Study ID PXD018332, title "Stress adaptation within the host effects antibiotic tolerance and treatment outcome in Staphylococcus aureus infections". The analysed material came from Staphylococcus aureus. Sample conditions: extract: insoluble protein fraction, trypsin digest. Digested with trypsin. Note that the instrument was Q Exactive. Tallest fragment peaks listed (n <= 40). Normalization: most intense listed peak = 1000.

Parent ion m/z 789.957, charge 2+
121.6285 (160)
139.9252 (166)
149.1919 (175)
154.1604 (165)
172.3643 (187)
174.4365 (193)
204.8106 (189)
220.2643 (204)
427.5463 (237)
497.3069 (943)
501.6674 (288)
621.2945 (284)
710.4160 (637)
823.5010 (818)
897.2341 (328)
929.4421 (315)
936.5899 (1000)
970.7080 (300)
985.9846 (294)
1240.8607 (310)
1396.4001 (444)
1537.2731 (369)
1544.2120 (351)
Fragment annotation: y(5) at 497.3069, y(8) +GGV at 710.4160, y(9) +L at 823.5010, y(10) +L at 936.5899
What it could be:
* LNGGMGILLGGVPGVPK (very likely, 90%)
PTMs: none | Formula: C71H123N19O19S | Share of listed intensity explained: 41% | Bonds covered: 4 of 16 | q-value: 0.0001 | Protein match: Alanine dehydrogenase 2 (ald2, Q931P7) | Residues: 151-167 | Taxon: Staphylococcus aureus | Precursor neutral mass: 1577.899 Da | Order not fixed by the main ion series: L1-I7, G10-V12, P13-K17